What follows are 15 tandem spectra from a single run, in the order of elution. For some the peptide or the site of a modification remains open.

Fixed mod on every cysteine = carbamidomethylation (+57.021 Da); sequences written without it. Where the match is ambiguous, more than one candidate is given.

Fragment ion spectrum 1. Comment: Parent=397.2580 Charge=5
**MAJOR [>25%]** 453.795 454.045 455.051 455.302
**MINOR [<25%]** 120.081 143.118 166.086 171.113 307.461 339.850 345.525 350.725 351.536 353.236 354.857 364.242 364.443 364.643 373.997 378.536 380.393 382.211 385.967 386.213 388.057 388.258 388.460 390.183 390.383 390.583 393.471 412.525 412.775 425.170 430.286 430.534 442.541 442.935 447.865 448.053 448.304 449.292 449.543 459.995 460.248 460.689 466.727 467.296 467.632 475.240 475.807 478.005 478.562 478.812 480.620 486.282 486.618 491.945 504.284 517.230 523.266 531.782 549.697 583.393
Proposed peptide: AVGVKKPAAKGAAKKKALVF (prob. 90%)
Modifications: none | Calculated monoisotopic mass: 1981.2564 Da | Intensity explained: 24% | Measured neutral mass: 1981.254 Da
Peak assignments:
ion	m/z
y1+ +F	166.086
y6++	353.236
y14+++	467.296
b2+ +AV	171.113
b5+ +GVK	455.302
b6+ +K	583.393
b10++	475.807
a2+	143.118
F immonium	120.081
y14+++ 13C	467.632

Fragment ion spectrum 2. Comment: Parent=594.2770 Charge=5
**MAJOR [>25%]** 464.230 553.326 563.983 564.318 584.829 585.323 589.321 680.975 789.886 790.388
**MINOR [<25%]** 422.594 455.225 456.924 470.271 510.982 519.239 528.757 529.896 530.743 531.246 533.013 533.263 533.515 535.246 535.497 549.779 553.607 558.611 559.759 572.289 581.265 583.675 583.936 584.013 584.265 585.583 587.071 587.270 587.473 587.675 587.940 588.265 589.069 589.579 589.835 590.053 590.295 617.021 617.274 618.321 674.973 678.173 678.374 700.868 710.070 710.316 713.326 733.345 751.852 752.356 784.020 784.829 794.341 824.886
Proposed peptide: QADIDRASHEHKDHGDVEPPDDSRQL (prob. 60%); or something else (prob. 40%)
Measured neutral mass: 2966.349 Da
Peak assignments:
ion	m/z
y5+	618.321
y6+ +D	733.345
y8++ +PP	464.230
y9++ +E	528.757
b13++	752.356
b18+++	680.975
b19+++ +P	713.326
b21+++ +PD	784.020
y8-H2O++	455.225

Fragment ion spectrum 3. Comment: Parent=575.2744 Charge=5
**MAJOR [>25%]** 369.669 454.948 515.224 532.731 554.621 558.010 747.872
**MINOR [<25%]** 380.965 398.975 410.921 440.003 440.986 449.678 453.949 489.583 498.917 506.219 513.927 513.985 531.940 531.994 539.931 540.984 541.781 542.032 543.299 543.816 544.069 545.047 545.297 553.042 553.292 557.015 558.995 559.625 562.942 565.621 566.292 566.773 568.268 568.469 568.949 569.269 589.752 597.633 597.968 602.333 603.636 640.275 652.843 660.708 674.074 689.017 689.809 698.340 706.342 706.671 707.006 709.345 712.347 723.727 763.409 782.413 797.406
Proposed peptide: CAVRPPGHHAGPTGVVTNPNDPHGSHGF (prob. 60%); or something else (prob. 40%)
Measured neutral mass: 2871.336 Da
Peak assignments:
ion	m/z
y7++	369.669
y10++ +PND	532.731
y11++ +N	589.752
y12++ +T	640.275
y13++ +V	689.809
b14++	698.340
b15++ +V	747.872
b15+++	498.917
b16++ +V	797.406
b16+++	531.940
b17+++ +T	565.621
b18+++ +N	603.636
b21+++ +PND	712.347
b5-H2O+	566.292

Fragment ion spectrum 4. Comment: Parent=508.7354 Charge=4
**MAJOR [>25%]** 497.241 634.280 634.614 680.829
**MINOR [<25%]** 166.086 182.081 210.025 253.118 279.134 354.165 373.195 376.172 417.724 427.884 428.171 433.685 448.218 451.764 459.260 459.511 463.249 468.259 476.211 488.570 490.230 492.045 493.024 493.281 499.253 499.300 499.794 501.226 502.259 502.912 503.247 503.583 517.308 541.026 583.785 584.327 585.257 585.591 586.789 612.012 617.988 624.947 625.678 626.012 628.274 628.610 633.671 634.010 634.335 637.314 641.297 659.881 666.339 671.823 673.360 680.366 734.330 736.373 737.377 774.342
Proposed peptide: AVHGAEGEDGCKDAREAFL (prob. 90%)
Modifications: only the fixed ones | Calculated monoisotopic mass: 2030.9116 Da | Intensity explained: 39% | Measured neutral mass: 2030.912 Da
Peak assignments:
ion	m/z
y10++	583.785
y11++ +D	641.297
y13++ +GE	734.330
b8++	376.172
b9++ +D	433.685
b17+++	585.257
b18+++ +F	634.280
b17+++ 13C	585.591
b18+++ 13C	634.614

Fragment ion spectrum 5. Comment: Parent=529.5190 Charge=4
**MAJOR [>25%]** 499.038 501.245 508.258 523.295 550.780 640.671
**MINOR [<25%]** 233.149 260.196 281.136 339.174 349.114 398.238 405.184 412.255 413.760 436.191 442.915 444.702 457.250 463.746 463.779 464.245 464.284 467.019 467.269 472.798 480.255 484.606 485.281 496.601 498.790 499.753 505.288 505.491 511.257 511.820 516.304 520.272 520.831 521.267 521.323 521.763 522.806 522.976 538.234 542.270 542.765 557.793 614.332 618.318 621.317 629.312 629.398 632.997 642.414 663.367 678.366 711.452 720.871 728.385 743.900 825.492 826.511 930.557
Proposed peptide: AM(ox)RQQEQLVPGDNGRMRL (prob. 90%)
Modifications: oxidation on M2 | Calculated monoisotopic mass: 2114.0473 Da | Intensity explained: 26% | Measured neutral mass: 2114.047 Da
Peak assignments:
ion	m/z
y9++	508.258
y9+++	339.174
y10++ +V	557.793
y11++ +L	614.332
y12++ +Q	678.366
y16+++	632.997
b7++	444.702
b8++ +L	501.245
b9++ +V	550.780
b7-NH3++	436.191
b9-NH3++	542.270

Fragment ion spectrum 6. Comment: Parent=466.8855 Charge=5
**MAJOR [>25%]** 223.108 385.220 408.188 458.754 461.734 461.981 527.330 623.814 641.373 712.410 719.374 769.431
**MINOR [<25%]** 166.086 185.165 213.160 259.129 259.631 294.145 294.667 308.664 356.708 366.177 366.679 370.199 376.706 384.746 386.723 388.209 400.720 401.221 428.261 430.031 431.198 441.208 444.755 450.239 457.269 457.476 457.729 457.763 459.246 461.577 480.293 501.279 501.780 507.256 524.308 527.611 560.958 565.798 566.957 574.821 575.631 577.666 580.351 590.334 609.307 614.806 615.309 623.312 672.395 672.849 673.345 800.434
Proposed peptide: TLRDEGRTIAIGKVVKLPKVH (prob. 60%); or something else (prob. 40%)
Measured neutral mass: 2329.391 Da
Peak assignments:
ion	m/z
y4+	480.293
b5+	615.309

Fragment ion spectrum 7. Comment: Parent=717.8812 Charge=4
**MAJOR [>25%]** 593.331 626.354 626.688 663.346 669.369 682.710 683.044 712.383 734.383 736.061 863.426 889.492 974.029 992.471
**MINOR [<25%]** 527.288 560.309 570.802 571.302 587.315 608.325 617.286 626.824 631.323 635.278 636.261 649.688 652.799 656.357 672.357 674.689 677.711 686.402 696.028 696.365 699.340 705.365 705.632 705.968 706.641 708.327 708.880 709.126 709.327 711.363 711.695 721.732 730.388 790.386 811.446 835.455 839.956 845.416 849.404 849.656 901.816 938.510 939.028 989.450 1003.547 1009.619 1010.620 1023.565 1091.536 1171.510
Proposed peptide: SARRARAPRAEVEEVVVEEAPKAGSGF (prob. 90%)
Modifications: none | Calculated monoisotopic mass: 2867.5002 Da | Intensity explained: 54% | Measured neutral mass: 2867.496 Da
Peak assignments:
ion	m/z
y7+	663.346
y8+ +A	734.383
y9+ +E	863.426
y10+ +E	992.471
y11+ +V	1091.536
b14+++	527.288
b15++ +V	839.956
b15+++	560.309
b16++ +V	889.492
b16+++	593.331
b17++ +V	939.028
b17+++	626.354
b18++ +E	1003.547
b18+++	669.369
b19+++ +E	712.383
b20+++ +A	736.061
b26+++	901.816
y9-H2O+	845.416
b17+++ 13C	626.688

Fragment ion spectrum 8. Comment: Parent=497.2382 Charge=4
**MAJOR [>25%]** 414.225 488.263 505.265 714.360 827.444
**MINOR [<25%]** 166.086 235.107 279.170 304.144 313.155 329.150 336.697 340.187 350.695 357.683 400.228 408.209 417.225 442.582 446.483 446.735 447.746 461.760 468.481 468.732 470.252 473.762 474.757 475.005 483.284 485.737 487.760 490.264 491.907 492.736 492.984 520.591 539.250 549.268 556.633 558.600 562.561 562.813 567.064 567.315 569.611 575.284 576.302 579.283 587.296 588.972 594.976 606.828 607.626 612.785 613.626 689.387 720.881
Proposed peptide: DFGKDKAFPMRDQHFF (prob. 90%)
Modifications: none | Calculated monoisotopic mass: 1984.9254 Da | Intensity explained: 13% | Measured neutral mass: 1984.924 Da
Peak assignments:
ion	m/z
y1+ +F	166.086
y2+ +F	313.155
y8++	539.250
y9++ +F	612.785
y14+++	575.284
y15++++ +F	468.481
b14+++	558.600
b15+++ +F	607.626
a2+	235.107
precursor-H2O++++	492.736
precursor-NH3++++	492.984
y15++++ 13C	468.732

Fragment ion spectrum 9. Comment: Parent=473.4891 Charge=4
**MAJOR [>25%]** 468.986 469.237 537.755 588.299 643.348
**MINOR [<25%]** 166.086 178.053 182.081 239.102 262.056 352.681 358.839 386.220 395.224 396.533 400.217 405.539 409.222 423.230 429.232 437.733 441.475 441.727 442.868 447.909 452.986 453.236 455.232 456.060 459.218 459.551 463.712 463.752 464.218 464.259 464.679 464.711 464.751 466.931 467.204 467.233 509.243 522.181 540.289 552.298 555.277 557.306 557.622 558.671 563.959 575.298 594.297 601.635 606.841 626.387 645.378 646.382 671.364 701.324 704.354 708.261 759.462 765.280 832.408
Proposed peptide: AMRFPTIGFDKAAM(ox)RY (prob. 90%)
Modifications: oxidation on M14 | Calculated monoisotopic mass: 1889.9280 Da | Intensity explained: 44% | Measured neutral mass: 1889.927 Da
Peak assignments:
ion	m/z
y1+ +Y	182.081
y8++	509.243
y9++ +G	537.755
y9+++	358.839
y10++ +I	594.297
y10+++	396.533
b6+	704.354
b6++	352.681
b7++ +I	409.222
b8++ +G	437.733
y3-H2O+	467.204
b7-H2O++	400.217
precursor-H2O++++	468.986
precursor-NH3++++	469.237

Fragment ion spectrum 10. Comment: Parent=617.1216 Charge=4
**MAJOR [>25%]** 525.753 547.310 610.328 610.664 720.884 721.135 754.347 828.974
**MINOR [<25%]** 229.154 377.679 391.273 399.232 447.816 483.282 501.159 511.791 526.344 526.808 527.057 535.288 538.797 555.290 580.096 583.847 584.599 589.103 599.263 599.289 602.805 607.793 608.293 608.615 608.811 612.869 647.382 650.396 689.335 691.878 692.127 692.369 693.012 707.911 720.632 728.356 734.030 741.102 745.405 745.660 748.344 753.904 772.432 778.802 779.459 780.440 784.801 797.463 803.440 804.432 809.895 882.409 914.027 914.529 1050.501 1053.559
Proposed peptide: GRAIKLGIIEDTTNRNRLAKLL (prob. 90%)
Modifications: none | Calculated monoisotopic mass: 2464.4602 Da | Intensity explained: 19% | Measured neutral mass: 2464.457 Da
Peak assignments:
ion	m/z
y11++	650.396
y12++ +D	707.911
y13++ +E	772.432
y14++ +I	828.974
y16++ +GI	914.027
y17+++ +L	647.382
b5+	526.344
b11++	583.847
b20+++	741.102
b21+++ +L	778.802
precursor-NH3++++	612.869
y16++ 13C	914.529

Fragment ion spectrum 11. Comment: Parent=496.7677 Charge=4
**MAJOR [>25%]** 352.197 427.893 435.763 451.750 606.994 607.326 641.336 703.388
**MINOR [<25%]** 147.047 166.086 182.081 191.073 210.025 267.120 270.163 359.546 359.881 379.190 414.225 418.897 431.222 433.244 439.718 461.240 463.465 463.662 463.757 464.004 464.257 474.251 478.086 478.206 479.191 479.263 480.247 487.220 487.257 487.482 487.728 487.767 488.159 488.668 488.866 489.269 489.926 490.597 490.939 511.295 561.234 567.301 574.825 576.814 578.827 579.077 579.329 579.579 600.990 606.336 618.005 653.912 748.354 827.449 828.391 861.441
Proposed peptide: AKPLEPKWAMEPGRLNF (prob. 90%)
Modifications: none | Calculated monoisotopic mass: 1983.0400 Da | Intensity explained: 47% | Measured neutral mass: 1983.042 Da
Peak assignments:
ion	m/z
y1+ +F	166.086
y5+	606.336
y6+ +P	703.388
y6++	352.197
b5++	270.163
b9++	511.295
b10++ +M	576.814
b11++ +E	641.336
b11+++	427.893
b16+++	606.994
b16+++ 13C	607.326

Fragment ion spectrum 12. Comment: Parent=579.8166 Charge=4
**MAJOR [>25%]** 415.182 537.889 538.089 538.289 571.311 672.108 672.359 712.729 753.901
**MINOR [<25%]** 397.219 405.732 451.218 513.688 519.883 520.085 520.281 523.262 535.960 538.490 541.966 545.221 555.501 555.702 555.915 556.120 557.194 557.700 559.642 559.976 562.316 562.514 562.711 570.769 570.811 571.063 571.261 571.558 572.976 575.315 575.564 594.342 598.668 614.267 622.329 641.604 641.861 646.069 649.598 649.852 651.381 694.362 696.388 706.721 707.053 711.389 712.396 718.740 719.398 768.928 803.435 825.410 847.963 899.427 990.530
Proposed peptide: RAIANGQVDGFPPKDVLRTVY (prob. 90%)
Modifications: none | Calculated monoisotopic mass: 2315.2386 Da | Intensity explained: 23% | Measured neutral mass: 2315.237 Da
Peak assignments:
ion	m/z
y5+	651.381
y10++	594.342
y12++ +GF	696.388
y13++ +D	753.901
y14++ +V	803.435
y14+++	535.960
b7+	711.389
b8++ +V	405.732
b20+++	712.396
b7-NH3+	694.362
b8-NH3++	397.219
precursor-H2O++++	575.315
precursor-NH3++++	575.564
b20+++ 13C	712.729

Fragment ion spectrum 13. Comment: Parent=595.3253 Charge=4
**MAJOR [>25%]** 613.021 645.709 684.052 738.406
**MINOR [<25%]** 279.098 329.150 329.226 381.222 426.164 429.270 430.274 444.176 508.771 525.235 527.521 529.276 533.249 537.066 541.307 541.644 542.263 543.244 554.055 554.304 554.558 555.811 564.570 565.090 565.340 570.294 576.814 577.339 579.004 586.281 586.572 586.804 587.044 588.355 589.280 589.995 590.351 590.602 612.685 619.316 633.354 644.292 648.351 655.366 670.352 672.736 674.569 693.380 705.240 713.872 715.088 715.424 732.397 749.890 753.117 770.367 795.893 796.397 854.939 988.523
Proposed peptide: NTIRTGRANPAILDKITVDYF (prob. 90%)
Modifications: none | Calculated monoisotopic mass: 2377.2754 Da | Intensity explained: 46% | Measured neutral mass: 2377.272 Da
Peak assignments:
ion	m/z
y2+ +YF	329.150
y3+ +D	444.176
y4+ +V	543.244
y5+ +T	644.292
b11++	576.814
b12++ +I	633.354
b16+++	579.004
b17+++ +T	612.685
b18+++ +V	645.709
b19+++ +D	684.052
b20+++ +Y	738.406
y3-H2O+	426.164
y4-H2O+	525.235
DY internal	279.098
b17+++ 13C	613.021

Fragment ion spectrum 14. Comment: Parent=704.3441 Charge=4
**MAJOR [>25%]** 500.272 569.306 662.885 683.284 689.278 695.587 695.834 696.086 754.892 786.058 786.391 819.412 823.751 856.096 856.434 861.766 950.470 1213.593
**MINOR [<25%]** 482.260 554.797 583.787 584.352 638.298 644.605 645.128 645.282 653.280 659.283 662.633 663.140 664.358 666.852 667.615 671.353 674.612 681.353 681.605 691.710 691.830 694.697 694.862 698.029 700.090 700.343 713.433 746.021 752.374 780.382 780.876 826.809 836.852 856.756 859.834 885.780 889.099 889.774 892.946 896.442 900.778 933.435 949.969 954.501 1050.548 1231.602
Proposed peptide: CANLTNNKNFEIEEWRDKVIGTY (prob. 90%)
Modifications: only the fixed ones | Calculated monoisotopic mass: 2813.3443 Da | Intensity explained: 29% | Measured neutral mass: 2813.347 Da
Peak assignments:
ion	m/z
y9++	569.306
y12++ +IEE	754.892
y13++ +E	819.412
y14++ +F	892.946
y15++ +N	949.969
y18+++ +NNK	752.374
y19+++ +T	786.058
y20+++ +L	823.751
y21+++ +N	861.766
b11-NH3++	645.282
precursor-NH3++++	700.090
precursor-NH3++++ 13C	700.343
y19+++ 13C	786.391
y15++ 13C	950.470

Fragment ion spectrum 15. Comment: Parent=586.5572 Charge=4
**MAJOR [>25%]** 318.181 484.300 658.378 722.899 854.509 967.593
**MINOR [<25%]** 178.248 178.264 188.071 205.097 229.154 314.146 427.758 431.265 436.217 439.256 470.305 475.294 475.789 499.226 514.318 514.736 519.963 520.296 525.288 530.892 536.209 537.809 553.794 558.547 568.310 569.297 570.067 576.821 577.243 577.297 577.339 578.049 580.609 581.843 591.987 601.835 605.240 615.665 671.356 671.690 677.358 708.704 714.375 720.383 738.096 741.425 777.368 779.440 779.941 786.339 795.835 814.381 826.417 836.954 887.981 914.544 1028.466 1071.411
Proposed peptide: GGAQGQATDIEIQANEILHHKL (prob. 90%)
Modifications: none | Calculated monoisotopic mass: 2342.1979 Da | Intensity explained: 25% | Measured neutral mass: 2342.200 Da
Peak assignments:
ion	m/z
y9++	537.809
y10++ +Q	601.835
y11++ +I	658.378
y11+++	439.256
y12++ +E	722.899
y13++ +I	779.440
y13+++	519.963
y14++ +D	836.954
y15+++ +T	591.987
y16+++ +A	615.665
y18+++ +GQ	677.358
b4+	314.146
b6+ +GQ	499.226
b9+ +ATD	786.339
b11+ +IE	1028.466
y13+++ 13C	520.296
y13++ 13C	779.941

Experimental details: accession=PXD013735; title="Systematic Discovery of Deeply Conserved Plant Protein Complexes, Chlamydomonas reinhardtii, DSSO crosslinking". Biological source: Chlamydomonas reinhardtii. Co-fractionation and crosslinking mass spectrometry to discover conserved protein complexes in Chlamydomonas reinhardtii. A native cell extract was separated by size exclusion chromatography. Each fraction was crosslinked with DSSO and digested with trypsin or chymotrypsin, and each digest was run twice. Sample conditions: run type: fraction series; strain: UTEX 90; material: whole-cell native extract; treatment: DSSO crosslinking (0.5 mM, 1 hour); extract: size exclusion chromatography fraction of native extract; fraction: SEC fraction 15. The protease used was chymotrypsin. The fragmentation method was CID, and the measurements were made on Orbitrap Fusion Lumos.